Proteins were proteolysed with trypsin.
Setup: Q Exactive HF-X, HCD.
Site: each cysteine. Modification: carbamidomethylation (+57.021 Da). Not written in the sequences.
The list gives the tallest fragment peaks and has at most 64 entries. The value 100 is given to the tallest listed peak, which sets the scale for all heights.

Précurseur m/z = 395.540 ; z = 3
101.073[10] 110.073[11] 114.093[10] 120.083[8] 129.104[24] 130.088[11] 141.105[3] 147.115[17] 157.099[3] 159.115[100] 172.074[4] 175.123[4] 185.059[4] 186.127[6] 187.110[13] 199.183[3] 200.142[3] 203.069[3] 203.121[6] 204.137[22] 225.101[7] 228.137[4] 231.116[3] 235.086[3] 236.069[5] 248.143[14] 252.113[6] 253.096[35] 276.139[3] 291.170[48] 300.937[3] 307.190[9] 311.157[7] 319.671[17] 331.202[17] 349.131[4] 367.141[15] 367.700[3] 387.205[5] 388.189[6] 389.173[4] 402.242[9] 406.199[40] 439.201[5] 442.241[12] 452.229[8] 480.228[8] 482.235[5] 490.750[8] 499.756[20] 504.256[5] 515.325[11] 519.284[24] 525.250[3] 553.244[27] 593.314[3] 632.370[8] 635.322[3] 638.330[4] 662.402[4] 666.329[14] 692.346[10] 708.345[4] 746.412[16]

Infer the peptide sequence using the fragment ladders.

The precursor ion at m/z 395.540 carries charge 3+, so its neutral mass is 1183.598 Da.

Here is the y series, read from the C-terminus and starting from water plus a proton (19.018):
y1 147.115: +128.097 = K
y2 204.137: +57.022 = G
y3 291.170: +87.033 = S
y4 406.199: +115.029 = D
y5 519.284: +113.085 = L/I
y6 632.370: +113.086 = L/I
y7 746.412: +114.042 = N
Between the last y ion and the whole peptide (MH+): 438.19 = unidentified residues

b series, N-terminal end first, starting from the mass of a proton (1.007):
b2 187.110: +186.103 = a mass that would fit S + V
b4 439.201: +252.091 = a mass that would fit D + H
b5 553.244: +114.043 = N
b6 666.329: +113.085 = L/I

Result: <gap 186.103><gap 252.091>NLLDSGK, incomplete where a mass is shown. Read L as L or I.

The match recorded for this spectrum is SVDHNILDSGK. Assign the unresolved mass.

Gap 186.103 -> SV (186.100)
Gap 252.091 -> DH (252.086)
Peptide mass: 1183.583 Da (calculated).

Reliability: high, 99%
Fragment matches: 147.115 -> y1; 204.137 -> y2; 291.170 -> y3; 406.199 -> y4; 519.284 -> y5; 632.370 -> y6; 746.412 -> y7; 442.241 -> y8 2+; 499.756 -> y9 2+; 187.110 -> b2; 439.201 -> b4; 553.244 -> b5; 666.329 -> b6; 129.104 -> y1-H2O; 130.088 -> y1-NH3; 186.127 -> y2-H2O; 388.189 -> y4-H2O; 389.173 -> y4-NH3; 490.750 -> y9-H2O 2+; 482.235 -> b9-H2O 2+; 159.115 -> a2; 525.250 -> a5; 638.330 -> a6; 185.059 -> internal DS-H2O; 200.142 -> internal NI-CO; 203.069 -> internal DS; 225.101 -> internal DH-CO; 228.137 -> internal NI; 252.113 -> internal HN; 253.096 -> internal DH; 367.141 -> internal DHN; 480.228 -> internal DHNI; 110.073 -> imm(H)